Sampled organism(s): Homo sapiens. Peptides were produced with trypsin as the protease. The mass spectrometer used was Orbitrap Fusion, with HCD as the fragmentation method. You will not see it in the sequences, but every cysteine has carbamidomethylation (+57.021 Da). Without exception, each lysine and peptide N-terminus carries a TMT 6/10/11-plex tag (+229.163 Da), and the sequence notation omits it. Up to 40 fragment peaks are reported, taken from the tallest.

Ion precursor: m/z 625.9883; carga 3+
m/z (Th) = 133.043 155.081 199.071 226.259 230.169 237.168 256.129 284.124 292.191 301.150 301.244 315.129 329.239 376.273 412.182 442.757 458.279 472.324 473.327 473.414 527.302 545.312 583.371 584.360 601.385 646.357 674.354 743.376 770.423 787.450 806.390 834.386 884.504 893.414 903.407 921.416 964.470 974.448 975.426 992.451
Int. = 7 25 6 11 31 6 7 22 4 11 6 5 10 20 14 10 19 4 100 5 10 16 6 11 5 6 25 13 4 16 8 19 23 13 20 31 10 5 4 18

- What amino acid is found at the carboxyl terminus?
  Lysine (K).

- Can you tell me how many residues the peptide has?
  The peptide has 13 residues.

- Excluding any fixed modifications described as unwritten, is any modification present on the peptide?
  The answer is no.

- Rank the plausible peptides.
  VESECSAPGEQPK
Chance of being right: 99%
Alternatives: none found

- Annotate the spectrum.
  376.273 (y1); 473.327 (y2); 237.168 (y2^2+); 601.385 (y3); 787.450 (y5); 884.504 (y6); 442.757 (y6^2+); 329.239 (b1); 458.279 (b2); 545.312 (b3); 674.354 (b4); 834.386 (b5); 921.416 (b6); 992.451 (b7); 583.371 (y3-18); 584.360 (y3-17); 770.423 (y5-17); 527.302 (b3-18); 903.407 (b6-18); 974.448 (b7-18); 301.244 (a1); 646.357 (a4); 806.390 (a5); 155.081 (internal PG); 256.129 (internal SAP); 284.124 (internal PGE); 315.129 (internal GEQ); 412.182 (internal PGEQ); 133.043 (Imm-C(cam)); 230.169 (intact tag)

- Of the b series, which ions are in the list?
  b1, b2, b3, b4, b5, b6 and b7.